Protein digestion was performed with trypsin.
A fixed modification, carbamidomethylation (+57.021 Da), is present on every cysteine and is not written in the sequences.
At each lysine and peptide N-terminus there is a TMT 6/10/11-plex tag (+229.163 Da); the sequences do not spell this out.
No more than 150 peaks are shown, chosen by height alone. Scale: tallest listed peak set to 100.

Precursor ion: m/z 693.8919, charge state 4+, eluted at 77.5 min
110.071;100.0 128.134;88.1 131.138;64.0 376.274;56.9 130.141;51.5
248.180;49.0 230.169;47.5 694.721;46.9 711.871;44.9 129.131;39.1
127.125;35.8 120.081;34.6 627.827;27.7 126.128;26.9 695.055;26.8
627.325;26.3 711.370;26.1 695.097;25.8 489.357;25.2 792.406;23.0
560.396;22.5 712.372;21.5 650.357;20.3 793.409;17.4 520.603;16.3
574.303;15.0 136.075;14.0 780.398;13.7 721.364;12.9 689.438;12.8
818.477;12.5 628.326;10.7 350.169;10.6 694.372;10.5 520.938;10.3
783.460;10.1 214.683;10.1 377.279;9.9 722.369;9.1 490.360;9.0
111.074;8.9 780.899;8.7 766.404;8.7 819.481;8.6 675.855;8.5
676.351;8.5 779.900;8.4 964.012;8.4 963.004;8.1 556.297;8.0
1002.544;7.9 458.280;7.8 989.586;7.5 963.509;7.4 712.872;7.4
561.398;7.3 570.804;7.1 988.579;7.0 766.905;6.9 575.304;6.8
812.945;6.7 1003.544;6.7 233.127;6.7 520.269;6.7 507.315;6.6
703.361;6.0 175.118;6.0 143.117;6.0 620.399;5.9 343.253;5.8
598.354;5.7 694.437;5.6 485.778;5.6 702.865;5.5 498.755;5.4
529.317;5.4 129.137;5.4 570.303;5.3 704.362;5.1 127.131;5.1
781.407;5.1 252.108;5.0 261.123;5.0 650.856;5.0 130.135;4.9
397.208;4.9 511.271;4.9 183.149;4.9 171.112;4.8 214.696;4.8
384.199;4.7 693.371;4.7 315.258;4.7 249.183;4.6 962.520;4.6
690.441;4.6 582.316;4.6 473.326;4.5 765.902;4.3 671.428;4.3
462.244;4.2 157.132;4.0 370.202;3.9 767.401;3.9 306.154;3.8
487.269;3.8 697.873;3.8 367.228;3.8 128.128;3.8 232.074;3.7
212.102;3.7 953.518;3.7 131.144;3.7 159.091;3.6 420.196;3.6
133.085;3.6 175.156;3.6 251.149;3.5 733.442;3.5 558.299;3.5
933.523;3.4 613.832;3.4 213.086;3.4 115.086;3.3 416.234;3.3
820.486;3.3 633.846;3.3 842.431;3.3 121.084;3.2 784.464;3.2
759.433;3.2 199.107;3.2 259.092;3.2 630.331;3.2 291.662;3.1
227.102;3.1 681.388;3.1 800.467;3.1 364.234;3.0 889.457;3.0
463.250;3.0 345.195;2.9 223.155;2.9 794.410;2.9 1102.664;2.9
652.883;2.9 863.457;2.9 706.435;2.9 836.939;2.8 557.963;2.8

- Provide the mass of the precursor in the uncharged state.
  2771.538 Da, which is the difference m/z − 1.00728 multiplied by 4.

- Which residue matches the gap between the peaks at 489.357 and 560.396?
  A gap of 71.039 fits alanine (A), residue mass 71.037.

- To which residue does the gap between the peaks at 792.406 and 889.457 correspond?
  A difference of 97.051 is observed; it matches proline (P), residue mass 97.053.

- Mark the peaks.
  y1+ (376.274), y2+ (489.357), y3+ (560.396), y4+ (689.438), y5+ (818.477), y7+ (988.579), b1+ (345.195), b2+ (416.234), b3+ (487.269), b4+ (574.303), b5+ (721.364), b6+ (792.406), b7+ (889.457), b8+ (1002.544), b9++ (570.303), b10++ (627.325), b11++ (675.855), b12++ (711.370), b13++ (779.900), b13+++ (520.269), b14+++ (557.963), y4-H2O+ (671.428), y5-H2O+ (800.467), b4-H2O+ (556.297), b5-H2O+ (703.361), a5+ (693.371), int IG-CO (143.117), int IG (171.112), int NP (212.102), int LH-CO (223.155), int LH (251.149), int HN (252.108), int EE (259.092), int PAH (306.154), int HLI (364.234), int HNPA (420.196), int PLHN (462.244), int PLHNPA (630.331), H immonium (110.071), F immonium (120.081), cleaved tag (230.169), tag reporter (126.128), tag reporter (127.125), tag reporter (127.131), tag reporter (128.128), tag reporter (128.134), tag reporter (129.131), tag reporter (129.137), tag reporter (130.135), tag reporter (130.141), tag reporter (131.138), tag reporter (131.144), H immonium isotope (111.074), F immonium isotope (121.084), y1+ isotope (377.279), y2+ isotope (490.360), b14+++ isotope (558.299), y3+ isotope (561.398), b9++ isotope (570.804), b4+ isotope (575.304), b10++ isotope (627.827), b10++ 2nd isotope (628.326), b11++ isotope (676.351), y4+ isotope (690.441), b5-H2O+ isotope (704.362), b12++ isotope (711.871), b12++ 2nd isotope (712.372), b12++ 3rd isotope (712.872), b5+ isotope (722.369), b13++ isotope (780.398), b13++ 2nd isotope (780.899), b13++ 3rd isotope (781.407), b6+ isotope (793.409), b6+ 2nd isotope (794.410), y5+ isotope (819.481), y5+ 2nd isotope (820.486), y7+ isotope (989.586), b8+ isotope (1003.544)

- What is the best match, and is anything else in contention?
  - DAASFAPLHNPAHLIGIEEALK - near certain, 99%

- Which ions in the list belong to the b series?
  b1, b2, b3, b4, b5, b6, b7, b8, b9, b10, b11, b12, b13 and b14.

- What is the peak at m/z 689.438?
  The peak at m/z 689.438 belongs to y4+, i.e. the last 4 residues (EALK), charge 1+.

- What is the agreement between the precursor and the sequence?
  The error is +0.3 ppm relative to the theoretical m/z of 693.8917.